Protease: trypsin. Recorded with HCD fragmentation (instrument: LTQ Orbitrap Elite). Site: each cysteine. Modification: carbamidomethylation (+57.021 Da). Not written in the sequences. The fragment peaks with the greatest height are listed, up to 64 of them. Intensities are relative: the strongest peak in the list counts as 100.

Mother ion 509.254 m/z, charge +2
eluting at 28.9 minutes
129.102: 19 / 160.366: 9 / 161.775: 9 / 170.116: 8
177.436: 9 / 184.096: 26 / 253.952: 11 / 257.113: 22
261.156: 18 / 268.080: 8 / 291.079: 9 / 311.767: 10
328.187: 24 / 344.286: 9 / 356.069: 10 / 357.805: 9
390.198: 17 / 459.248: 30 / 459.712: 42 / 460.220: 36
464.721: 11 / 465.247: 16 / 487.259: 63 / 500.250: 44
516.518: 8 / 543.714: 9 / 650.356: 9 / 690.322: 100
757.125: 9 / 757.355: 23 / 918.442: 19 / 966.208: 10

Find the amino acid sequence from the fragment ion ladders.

Precursor at m/z 509.254 and 2+, hence neutral mass 1016.493 Da.

The y series is read from the C-terminus and starts from water plus a proton (19.018):
y ion 261.156: +242.138 = a gap consistent with E + L/I, or K + N
y ion 390.198: +129.042 = E
y ion 690.322: +300.124 = a gap consistent with H + Y, or N + W
y ion 918.442: +228.120 = a gap consistent with D + L/I, or E + V
End of the y ladder to MH+: 99.06 = V

The b ions, taken from the N-terminus, build up from a proton (1.007):
b ion 328.187: +327.180 = residues left unassigned
b ion 465.247: +137.060 = H
b ion 757.355: +292.108 = a gap consistent with E + Y
End of the b ladder to MH+ - H2O: 242.14 = a gap consistent with E + L/I, or K + N

Given the precursor mass, the b ion at 465.247 and the y ion at 390.198 break bonds that are 163.06 apart: Y

Result: V(228.120 Da)HYE(242.138 Da), incomplete where a mass is shown.

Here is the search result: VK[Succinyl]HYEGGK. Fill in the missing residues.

The gap of 228.120 is K[Succinyl], calculated 228.111.
The gap of 242.138 is GGK, calculated 242.138.
Total: 1016.493 Da calculated, 1016.493 Da from the precursor.

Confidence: probable
Peaks accounted for:
mz,ion
261.156,y3
390.198,y4
690.322,y6
918.442,y7
328.187,b2
465.247,b3
757.355,b5
129.102,y1-H2O
500.250,prec-H2O 2+